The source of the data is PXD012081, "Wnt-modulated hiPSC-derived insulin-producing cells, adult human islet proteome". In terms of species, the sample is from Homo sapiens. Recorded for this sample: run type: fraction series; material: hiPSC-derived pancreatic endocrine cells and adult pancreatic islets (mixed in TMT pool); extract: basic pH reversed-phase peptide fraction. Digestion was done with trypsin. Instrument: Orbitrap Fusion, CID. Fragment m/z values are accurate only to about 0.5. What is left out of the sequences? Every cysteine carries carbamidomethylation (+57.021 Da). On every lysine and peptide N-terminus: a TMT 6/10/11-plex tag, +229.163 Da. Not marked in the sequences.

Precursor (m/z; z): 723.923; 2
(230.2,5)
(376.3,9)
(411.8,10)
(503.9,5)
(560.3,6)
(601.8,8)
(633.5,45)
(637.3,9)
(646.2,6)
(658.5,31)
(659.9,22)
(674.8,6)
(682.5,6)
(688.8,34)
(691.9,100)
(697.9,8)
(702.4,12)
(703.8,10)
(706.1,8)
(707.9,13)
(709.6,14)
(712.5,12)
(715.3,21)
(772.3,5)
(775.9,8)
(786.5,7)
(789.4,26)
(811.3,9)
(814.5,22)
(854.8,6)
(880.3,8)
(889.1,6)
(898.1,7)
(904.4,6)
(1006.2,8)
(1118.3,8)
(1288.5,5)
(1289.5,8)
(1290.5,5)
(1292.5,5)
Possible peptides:
1) AELDSTVLLTR, leaning, 80%
2) something else, doubtful, 20%
Labelled peaks: 658.5 (b4); 702.4 (y6); 772.3 (y7-NH3); 789.4 (y7); 904.4 (y8)